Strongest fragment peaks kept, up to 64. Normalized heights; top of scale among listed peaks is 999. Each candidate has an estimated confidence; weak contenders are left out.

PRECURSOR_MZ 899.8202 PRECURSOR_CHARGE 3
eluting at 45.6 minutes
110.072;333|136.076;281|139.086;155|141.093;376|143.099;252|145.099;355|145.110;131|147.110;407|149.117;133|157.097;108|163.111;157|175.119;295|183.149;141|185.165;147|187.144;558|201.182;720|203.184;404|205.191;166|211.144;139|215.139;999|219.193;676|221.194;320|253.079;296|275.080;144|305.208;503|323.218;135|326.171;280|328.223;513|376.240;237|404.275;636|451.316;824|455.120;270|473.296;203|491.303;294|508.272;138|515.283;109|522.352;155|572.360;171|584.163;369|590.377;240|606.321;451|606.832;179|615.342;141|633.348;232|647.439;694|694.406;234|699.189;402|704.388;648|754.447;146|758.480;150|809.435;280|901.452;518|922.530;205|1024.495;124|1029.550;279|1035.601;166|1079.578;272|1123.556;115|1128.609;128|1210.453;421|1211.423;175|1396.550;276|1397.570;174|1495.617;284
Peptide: [iTRAQ8plex]-AAGEAPLDVTVMDANYQPVK[iTRAQ8plex], 90%
Monoisotopic mass: 2696.4305 Da | Matched intensity: 17% | Backbone bonds with an ion: 6 of 19 | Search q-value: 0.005 | Precursor neutral mass: 2696.439 Da | Stretches of unproven order: A1-E4, P6-D8, T10-Q17, P18-V19
Assigned peaks:
451.316 y(1)+
647.439 y(3)+
704.388 b(5)+
136.076 Y immonium
1029.550 b(8)+
633.348 b(4)+
615.342 b(4)-H2O+
1128.609 b(9)+

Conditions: The biological source of the sample is Penaeus vannamei. The sample: material: hepatopancreas; treatment: white spot syndrome virus infection; time: 12 h post infection. Peptides were generated by digestion with trypsin. The experiment used Q Exactive HF as its mass spectrometer.